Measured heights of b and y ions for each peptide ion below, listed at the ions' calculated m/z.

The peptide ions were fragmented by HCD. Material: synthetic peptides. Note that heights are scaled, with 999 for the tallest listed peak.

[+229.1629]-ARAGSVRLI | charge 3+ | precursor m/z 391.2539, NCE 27
132.102 606 y1
229.158 892 b2²⁺
245.186 321 y2
250.681 214 y4²⁺
264.676 143 b3²⁺
293.187 143 b4²⁺
294.197 107 y5²⁺
301.207 250 b1
322.708 143 y6²⁺
336.703 464 b5²⁺
386.237 999 b6²⁺
401.287 392 y3
464.288 143 b7²⁺
500.355 606 y4
587.388 571 y5
644.409 571 y6
715.446 392 y7

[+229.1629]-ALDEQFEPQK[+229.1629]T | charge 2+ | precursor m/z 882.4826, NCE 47
301.207 619 b1
414.291 220 b2
477.323 160 y2
529.318 999 b3
605.382 50 y3
658.361 400 b4
702.435 250 y4
786.419 390 b5
831.477 20 y5
933.488 90 b6
978.546 20 y6
1062.531 40 b7

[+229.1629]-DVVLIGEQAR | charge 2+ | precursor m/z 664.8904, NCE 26
175.119 460 y1
345.197 629 b1
374.215 569 y3
444.266 549 b2
503.257 50 y4
543.334 629 b3
560.279 470 y5
656.418 999 b4
673.363 340 y6
769.502 859 b5
786.447 569 y7
826.524 240 b6
885.515 569 y8
955.566 629 b7
984.584 549 y9
1083.625 230 b8
1154.662 200 b9

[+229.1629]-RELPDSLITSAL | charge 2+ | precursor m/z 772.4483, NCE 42
132.102 171 y1
203.139 200 y2
290.171 29 y3
386.271 114 b1
464.258 999 b6²⁺
515.314 114 b2
520.801 756 b7²⁺
577.343 271 b8²⁺
627.866 57 b9²⁺
628.398 86 b3
671.382 14 b10²⁺
840.478 400 b5
927.510 300 b6
1040.594 285 b7
1153.678 29 b8

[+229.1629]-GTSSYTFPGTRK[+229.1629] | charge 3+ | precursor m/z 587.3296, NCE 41
266.692 28 y2²⁺
287.192 222 b1
376.276 916 y1
388.239 180 b2
394.253 389 y5²⁺
467.787 180 y6²⁺
475.271 278 b3
518.311 111 y7²⁺
562.303 999 b4
599.843 97 y8²⁺
643.359 125 y9²⁺
686.875 208 y10²⁺
690.446 55 y4
692.857 97 b11²⁺
725.367 943 b5
737.399 139 y11²⁺
787.499 680 y5
826.414 958 b6
934.567 208 y6
973.483 264 b7
1035.615 222 y7
1127.557 55 b9
1198.678 139 y8
1228.605 83 b10
1285.710 97 y9
1372.742 83 y10

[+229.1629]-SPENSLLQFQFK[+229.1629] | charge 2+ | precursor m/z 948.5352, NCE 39
317.202 999 b1
376.276 639 y1
414.255 10 b2
523.344 559 y2
543.298 220 b3
651.403 330 y3
657.341 210 b4
744.373 350 b5
790.438 20 y11²⁺
798.471 380 y4
857.457 350 b6
926.530 270 y5
970.541 230 b7
1039.614 180 y6
1098.599 210 b8
1152.698 50 y7
1239.730 40 y8
1245.668 60 b9
1353.773 30 y9
1373.726 40 b10
1579.868 50 y11

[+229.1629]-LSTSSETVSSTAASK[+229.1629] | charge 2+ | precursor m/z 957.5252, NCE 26
343.254 549 b1
376.276 619 y1
430.286 200 b2
463.308 350 y2
531.334 220 b3
534.345 380 y3
605.382 230 y4
618.366 210 b4
705.398 140 b5
706.430 200 y5
786.402 70 y14²⁺
793.462 260 y6
834.441 430 b6
880.494 759 y7
935.488 999 b7
979.562 230 y8
1034.557 430 b8
1080.610 430 y9
1121.589 180 b9
1208.621 70 b10
1209.652 160 y10
1296.684 170 y11
1309.668 180 b11
1380.706 200 b12
1383.716 260 y12
1451.743 180 b13
1484.764 140 y13
1538.775 260 b14
1571.796 480 y14

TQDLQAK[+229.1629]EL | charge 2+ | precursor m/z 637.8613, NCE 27
230.114 839 b2
261.145 30 y2
345.140 859 b3
409.253 30 y5²⁺
458.225 360 b4
465.795 30 y6²⁺
507.793 290 b7²⁺
572.314 370 b8²⁺
586.283 200 b5
618.402 539 y3
657.320 120 b6
689.440 999 y4
817.498 769 y5
930.582 260 y6
1014.578 30 b7
1045.609 759 y7

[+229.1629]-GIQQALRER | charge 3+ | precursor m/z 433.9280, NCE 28
175.119 999 y1
230.635 30 y3²⁺
304.162 170 y2
322.696 90 y5²⁺
386.725 80 y6²⁺
400.276 709 b2
450.754 90 y7²⁺
460.263 50 y3
498.811 240 b7²⁺
507.296 50 y8²⁺
528.334 460 b3
563.333 839 b8²⁺
644.384 20 y5
656.393 130 b4
727.430 80 b5

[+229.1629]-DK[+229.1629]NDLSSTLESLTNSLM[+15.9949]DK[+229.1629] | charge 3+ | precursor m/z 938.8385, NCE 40
345.197 180 b1
376.276 869 y1
408.753 40 b3²⁺
466.266 999 b4²⁺
491.303 290 y2
522.808 140 b5²⁺
566.324 270 b6²⁺
609.840 380 b7²⁺
638.338 300 y3
660.364 529 b8²⁺
716.906 240 b9²⁺
751.422 60 y4
781.427 420 b10²⁺
824.943 170 b11²⁺
838.454 70 y5
931.525 270 b4
1044.609 100 b5
1053.545 60 y7
1131.641 80 b6
1218.673 50 b7
1319.721 90 b8
1432.805 40 b9

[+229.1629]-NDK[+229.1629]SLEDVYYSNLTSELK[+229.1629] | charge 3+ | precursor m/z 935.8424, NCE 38
344.213 20 b1
376.276 230 y1
408.753 20 b3²⁺
452.269 40 b4²⁺
459.240 90 b2
489.360 150 y2
508.811 50 b5²⁺
573.332 80 b6²⁺
618.402 70 y3
630.845 999 b7²⁺
680.380 280 b8²⁺
705.434 150 y4
761.911 200 b9²⁺
806.482 160 y5
816.498 10 b3
843.443 60 b10²⁺
886.959 30 b11²⁺
903.530 20 b4
919.566 40 y6
943.980 30 b12²⁺
1016.614 10 b5
1033.609 30 y7
1120.641 40 y8
1260.684 50 b7
1283.704 20 y9
1359.752 10 b8
1522.815 10 b9

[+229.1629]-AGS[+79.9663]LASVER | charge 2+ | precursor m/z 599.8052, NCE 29
175.119 999 y1
301.207 150 b1
304.162 150 y2
358.229 120 b2
403.230 170 y3
490.262 360 y4
561.299 200 y5
674.383 569 y6
709.348 220 b5
1024.491 190 b8

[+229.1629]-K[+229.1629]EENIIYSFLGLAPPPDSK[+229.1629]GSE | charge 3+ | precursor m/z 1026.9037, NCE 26
474.745 20 y7²⁺
523.272 40 y8²⁺
571.798 719 y9²⁺
593.366 40 b6²⁺
607.317 70 y10²⁺
674.897 70 b7²⁺
718.414 110 b8²⁺
736.404 40 y5
791.948 140 b9²⁺
848.490 310 b10²⁺
877.000 559 b11²⁺
933.542 579 b12²⁺
948.484 40 y7
969.061 999 b13²⁺
1017.587 10 b14²⁺
1045.536 90 y8
1142.589 989 y9
1185.724 20 b6
1213.626 120 y10
1348.788 20 b7
1383.732 50 y12
1937.115 30 b13